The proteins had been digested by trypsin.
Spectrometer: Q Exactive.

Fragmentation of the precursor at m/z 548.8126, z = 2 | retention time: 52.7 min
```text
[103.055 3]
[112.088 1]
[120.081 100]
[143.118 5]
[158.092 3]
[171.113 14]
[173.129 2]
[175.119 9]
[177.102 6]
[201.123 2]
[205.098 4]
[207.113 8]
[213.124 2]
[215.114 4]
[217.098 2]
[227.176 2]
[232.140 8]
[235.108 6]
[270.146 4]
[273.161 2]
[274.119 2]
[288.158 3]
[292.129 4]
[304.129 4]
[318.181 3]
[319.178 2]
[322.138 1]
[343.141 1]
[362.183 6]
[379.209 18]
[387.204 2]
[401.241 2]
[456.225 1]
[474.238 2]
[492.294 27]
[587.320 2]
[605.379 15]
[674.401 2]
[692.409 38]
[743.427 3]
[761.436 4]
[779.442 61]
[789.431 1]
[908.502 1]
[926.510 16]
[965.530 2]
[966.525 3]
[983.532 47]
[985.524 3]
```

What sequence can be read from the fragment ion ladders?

Neutral mass 1095.611 Da (precursor m/z 548.8126, 2+).

Take water plus a proton (19.018) as the start and read the y series from the C-terminus:
y1 175.119: +156.101 = R
y2 232.140: +57.021 = G
y3 379.209: +147.069 = F
y4 492.294: +113.085 = L/I
y5 605.379: +113.085 = L/I
y6 692.409: +87.030 = S
y7 779.442: +87.033 = S
y8 926.510: +147.068 = F
y9 983.532: +57.022 = G
Whole peptide (MH+) minus the last y ion: 113.09 = L/I

From the N-terminus, the b series, with one proton (1.007) as its origin:
b2 171.113: +170.106 = a mass that would fit A + V, or G + L/I
b3 318.181: +147.068 = F

Peptide matched to the spectrum: LGFSSLLFGR, computed mass 1095.608 Da. The masses do not tell L from I, so that choice is not read from the ladders.

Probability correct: 99%
Ions assigned: [(112.09, "R-17 immonium"), (120.08, "F immonium"), (143.12, "a2"), (158.09, "y1-17"), (171.11, "b2"), (173.13, "SL-28 internal"), (175.12, "y1"), (177.10, "GF-28 internal"), (201.12, "SL internal"), (205.10, "GF internal"), (207.11, "FS-28 internal"), (215.11, "y2-17"), (217.10, "FS-18 internal"), (227.18, "LL internal"), (232.14, "y2"), (235.11, "FS internal"), (270.15, "SSL-18 internal"), (274.12, "GFS-18 internal"), (288.16, "SSL internal"), (292.13, "GFS internal"), (304.13, "FSS-18 internal"), (318.18, "b3"), (322.14, "FSS internal"), (362.18, "y3-17"), (379.21, "y3"), (387.20, "b4-18"), (401.24, "SSLL internal"), (474.24, "b5-18"), (492.29, "y4"), (587.32, "b6-18"), (605.38, "y5"), (674.40, "y6-18"), (692.41, "y6"), (761.44, "y7-18"), (779.44, "y7"), (908.50, "y8-18"), (926.51, "y8"), (965.53, "y9-18"), (983.53, "y9")]